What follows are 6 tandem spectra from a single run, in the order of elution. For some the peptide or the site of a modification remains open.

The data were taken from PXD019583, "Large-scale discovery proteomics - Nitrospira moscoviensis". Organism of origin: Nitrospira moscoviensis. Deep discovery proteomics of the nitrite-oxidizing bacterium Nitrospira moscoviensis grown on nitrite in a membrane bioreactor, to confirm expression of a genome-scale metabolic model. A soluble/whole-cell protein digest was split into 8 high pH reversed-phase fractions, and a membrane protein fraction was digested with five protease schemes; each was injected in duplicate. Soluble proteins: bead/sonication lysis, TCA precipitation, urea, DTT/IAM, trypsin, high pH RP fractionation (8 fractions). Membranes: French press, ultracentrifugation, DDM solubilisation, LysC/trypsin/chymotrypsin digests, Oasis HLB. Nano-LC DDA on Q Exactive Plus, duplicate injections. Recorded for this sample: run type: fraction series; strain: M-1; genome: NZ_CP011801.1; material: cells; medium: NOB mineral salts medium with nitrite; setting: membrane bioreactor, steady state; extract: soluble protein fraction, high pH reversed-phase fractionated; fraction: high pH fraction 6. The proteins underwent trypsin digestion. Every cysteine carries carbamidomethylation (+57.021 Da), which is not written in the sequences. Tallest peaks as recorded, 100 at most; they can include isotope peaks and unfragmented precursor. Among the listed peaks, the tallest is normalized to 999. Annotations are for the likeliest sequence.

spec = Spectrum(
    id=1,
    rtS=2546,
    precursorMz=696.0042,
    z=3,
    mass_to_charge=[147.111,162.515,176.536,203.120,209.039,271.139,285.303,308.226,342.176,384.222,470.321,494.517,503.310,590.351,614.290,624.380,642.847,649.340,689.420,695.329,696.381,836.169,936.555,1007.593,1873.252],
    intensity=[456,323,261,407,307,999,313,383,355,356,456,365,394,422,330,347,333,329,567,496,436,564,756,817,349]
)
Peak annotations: -
ID: no confident match

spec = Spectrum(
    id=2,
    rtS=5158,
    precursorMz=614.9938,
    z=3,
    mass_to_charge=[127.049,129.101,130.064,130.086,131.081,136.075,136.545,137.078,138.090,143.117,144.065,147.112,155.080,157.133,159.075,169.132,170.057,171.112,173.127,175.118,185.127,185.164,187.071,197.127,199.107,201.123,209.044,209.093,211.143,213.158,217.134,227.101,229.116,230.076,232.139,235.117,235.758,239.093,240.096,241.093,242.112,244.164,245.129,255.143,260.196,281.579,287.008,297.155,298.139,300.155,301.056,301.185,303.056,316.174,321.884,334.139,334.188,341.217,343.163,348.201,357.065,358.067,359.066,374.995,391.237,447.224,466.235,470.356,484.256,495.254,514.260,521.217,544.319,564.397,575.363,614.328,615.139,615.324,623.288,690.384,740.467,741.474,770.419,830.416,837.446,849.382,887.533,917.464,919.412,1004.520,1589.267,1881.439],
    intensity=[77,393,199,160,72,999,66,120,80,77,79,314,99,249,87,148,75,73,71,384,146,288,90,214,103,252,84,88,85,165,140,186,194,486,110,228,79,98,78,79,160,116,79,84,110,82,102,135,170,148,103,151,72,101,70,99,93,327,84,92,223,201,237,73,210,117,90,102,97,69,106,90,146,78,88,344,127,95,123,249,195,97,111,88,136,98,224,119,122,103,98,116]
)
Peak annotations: -
ID: no confident match
Seems to contain ions of: LPHPVPEAYFDAIMLK, 3+, precursor 614.32. Ions: y1 147.11, b2 211.14, y2 260.20, b3 348.20, y3 391.24, y5 575.36, y6 690.38, b7 770.42, b9 1004.52

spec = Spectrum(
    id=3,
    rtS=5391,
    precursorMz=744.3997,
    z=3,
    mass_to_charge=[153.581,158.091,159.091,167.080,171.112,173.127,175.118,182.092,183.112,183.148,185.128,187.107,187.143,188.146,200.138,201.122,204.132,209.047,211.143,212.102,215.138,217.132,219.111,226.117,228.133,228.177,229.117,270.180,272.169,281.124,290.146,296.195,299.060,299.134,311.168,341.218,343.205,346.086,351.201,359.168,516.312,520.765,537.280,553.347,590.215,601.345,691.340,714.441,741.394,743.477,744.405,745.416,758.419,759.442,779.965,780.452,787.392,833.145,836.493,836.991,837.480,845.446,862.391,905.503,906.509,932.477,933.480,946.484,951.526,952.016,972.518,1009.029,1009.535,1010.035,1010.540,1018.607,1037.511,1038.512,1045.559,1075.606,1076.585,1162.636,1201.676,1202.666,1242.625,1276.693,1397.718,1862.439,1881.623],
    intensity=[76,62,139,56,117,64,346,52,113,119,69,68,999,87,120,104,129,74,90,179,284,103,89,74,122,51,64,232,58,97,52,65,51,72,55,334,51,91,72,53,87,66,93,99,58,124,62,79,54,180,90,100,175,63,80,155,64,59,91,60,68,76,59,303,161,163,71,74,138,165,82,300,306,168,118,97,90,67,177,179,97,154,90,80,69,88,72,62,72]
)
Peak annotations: -
ID: not identified

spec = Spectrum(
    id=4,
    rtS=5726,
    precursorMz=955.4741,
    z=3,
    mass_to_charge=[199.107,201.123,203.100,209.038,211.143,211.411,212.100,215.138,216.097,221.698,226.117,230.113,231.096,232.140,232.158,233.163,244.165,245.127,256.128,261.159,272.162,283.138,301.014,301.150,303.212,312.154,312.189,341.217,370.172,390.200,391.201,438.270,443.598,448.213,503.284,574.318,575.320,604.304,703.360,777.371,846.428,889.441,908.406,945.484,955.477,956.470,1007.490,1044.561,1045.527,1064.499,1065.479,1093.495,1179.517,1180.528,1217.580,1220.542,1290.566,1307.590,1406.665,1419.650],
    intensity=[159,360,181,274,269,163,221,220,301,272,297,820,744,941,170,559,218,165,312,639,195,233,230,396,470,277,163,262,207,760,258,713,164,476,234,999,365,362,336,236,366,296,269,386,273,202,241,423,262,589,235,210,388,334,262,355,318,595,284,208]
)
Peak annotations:
303.21  y2 +KR
604.30  y5 +GED
846.43  y7 +EI
945.48  y8 +V
1044.56  y9 +V
230.11  b3 +SAA
301.15  b4 +A
1217.58  y22-NH3(2+)
212.10  b3-H2O
283.14  b4-H2O
955.48  p(3+)
312.19  int PTL
574.32  int PTLYV
575.32  int PTLYV+i
ID: SAAALSPTLYVSGDSDWVVVEIGEDKR (confidence 90%)
Error: -8.2 ppm
From protein: Uncharacterized protein (NITMOv2_4866, A0A0K2GK52)
Taxon: Nitrospira moscoviensis
Residues whose order the peaks leave open: S1-A3, L5-V18, E21-I22, G23-D25, K26-R27

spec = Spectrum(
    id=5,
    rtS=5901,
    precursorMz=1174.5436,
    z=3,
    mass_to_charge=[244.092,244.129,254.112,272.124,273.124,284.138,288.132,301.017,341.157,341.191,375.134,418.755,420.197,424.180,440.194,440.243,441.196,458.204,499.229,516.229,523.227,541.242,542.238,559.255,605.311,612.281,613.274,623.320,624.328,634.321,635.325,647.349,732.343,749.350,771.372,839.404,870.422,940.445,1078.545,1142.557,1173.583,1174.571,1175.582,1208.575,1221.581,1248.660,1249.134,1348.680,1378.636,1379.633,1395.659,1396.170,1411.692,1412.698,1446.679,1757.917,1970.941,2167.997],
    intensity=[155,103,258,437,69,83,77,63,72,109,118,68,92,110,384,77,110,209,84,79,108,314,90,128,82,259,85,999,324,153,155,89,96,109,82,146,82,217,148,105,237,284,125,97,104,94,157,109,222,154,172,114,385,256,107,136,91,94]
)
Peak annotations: -
ID: unidentified

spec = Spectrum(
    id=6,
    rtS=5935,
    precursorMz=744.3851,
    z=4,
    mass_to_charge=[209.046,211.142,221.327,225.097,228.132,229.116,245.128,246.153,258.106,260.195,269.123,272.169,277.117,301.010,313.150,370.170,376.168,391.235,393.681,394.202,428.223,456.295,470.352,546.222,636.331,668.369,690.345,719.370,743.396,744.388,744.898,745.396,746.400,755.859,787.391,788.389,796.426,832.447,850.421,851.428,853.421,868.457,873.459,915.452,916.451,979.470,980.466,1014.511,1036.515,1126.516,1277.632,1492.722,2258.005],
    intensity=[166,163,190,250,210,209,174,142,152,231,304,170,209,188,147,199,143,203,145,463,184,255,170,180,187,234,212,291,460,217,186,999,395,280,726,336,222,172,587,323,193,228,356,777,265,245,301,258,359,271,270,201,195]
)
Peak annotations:
260.20  y2 +LK
391.24  y3 +M
719.37  y6 +AEQ
1126.52  y9 +FEM
370.17  b4
636.33  b7-NH3
228.13  a3
269.12  int PGN
ID: TPGNIVAVRPMKEGVIADFEMAEQMLK (confidence 90%)
Error: -0.4 ppm
From protein: Cell shape-determining protein MreB (mreB, A0A0K2G8L5)
Taxon: Nitrospira moscoviensis
Residues whose order the peaks leave open: T1-N4, I5-D18, F19-M21, A22-Q24, L26-K27